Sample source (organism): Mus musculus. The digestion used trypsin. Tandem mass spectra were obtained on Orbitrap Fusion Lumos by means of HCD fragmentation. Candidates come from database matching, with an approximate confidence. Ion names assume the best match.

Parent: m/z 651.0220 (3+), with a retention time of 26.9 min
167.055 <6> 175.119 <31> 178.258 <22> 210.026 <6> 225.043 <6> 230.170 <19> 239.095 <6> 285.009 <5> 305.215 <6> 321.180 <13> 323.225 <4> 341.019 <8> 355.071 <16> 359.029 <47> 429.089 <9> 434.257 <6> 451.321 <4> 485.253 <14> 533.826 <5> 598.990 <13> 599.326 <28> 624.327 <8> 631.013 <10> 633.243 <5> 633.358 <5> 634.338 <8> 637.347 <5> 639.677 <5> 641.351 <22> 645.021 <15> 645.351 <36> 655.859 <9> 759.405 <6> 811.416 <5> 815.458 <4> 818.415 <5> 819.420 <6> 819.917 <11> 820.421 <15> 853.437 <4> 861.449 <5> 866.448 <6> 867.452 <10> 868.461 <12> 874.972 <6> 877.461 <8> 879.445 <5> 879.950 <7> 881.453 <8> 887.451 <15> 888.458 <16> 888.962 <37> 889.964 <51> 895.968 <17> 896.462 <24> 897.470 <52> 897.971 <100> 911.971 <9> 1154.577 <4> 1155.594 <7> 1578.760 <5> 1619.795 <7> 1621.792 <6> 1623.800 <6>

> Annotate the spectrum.
175.12 [y1]; 305.22 [intact tag]; 321.18 [y4(2+)]; 434.26 [b1]; 485.25 [y3]; 533.83 [b4(2+)]; 624.33 [y4-NH3]; 641.35 [y4]; 645.02 [precursor-H2O(3+)]; 645.35 [precursor-NH3(3+)]; 655.86 [b6(2+)]; 759.41 [y9(2+)]

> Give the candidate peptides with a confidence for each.
[+304.2071]-EK[+304.2071]AEEDRYFR (prob. 99%)

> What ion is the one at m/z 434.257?
The ion b1 gives the peak at m/z 434.257; it corresponds to the first residue (E), charge 1+.

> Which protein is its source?
ATPase inhibitor, mitochondrial (Atp5if1, O35143), residues 51 to 60.

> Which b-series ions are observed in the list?
b1, b4 and b6.

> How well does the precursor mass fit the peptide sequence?
Expected m/z 651.0225; deviation -0.7 ppm.